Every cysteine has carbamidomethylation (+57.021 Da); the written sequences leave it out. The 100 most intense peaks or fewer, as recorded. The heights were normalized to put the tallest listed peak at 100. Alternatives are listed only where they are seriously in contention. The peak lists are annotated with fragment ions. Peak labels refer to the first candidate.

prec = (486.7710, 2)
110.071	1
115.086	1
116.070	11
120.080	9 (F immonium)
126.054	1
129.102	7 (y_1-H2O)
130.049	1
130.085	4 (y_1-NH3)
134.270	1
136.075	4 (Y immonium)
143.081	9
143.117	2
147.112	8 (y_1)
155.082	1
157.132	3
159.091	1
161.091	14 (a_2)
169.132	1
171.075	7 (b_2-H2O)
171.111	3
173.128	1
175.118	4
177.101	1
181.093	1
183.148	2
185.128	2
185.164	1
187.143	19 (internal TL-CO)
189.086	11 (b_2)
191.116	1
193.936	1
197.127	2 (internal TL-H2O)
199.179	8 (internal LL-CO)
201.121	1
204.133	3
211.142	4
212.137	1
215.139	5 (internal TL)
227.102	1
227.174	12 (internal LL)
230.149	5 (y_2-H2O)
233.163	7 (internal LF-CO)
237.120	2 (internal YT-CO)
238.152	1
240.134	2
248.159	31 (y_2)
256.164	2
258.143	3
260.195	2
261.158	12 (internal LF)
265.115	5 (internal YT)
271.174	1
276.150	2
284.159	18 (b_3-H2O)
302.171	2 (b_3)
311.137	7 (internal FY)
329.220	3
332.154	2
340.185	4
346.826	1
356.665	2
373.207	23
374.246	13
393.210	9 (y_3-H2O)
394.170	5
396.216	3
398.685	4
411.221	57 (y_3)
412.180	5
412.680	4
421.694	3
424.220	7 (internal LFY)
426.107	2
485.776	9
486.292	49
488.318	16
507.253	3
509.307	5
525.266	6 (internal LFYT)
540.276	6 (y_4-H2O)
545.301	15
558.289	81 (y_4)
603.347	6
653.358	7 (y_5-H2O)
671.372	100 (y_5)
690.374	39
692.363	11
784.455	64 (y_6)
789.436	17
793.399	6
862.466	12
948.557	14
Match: STLLFYTK
Reliability: firm, 99%
Formula: C47H73N9O13; Monoisotopic mass: 971.5328 Da; Precursor mass error: -5.5 ppm; Share of listed intensity explained: 61%; Bond coverage: 6 of 7; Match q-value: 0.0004; Precursor neutral mass: 971.527 Da; Residues whose order the peaks leave open: S1-T2

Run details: Species of origin: Polytomella sp. SAG 198.80. Experimental condition: strain: SAG 198.80; material: cells; medium: HAP medium with acetate (1 gC/L); time: exponential growth phase. Peptides were generated by digestion with trypsin. Run on Q Exactive HF.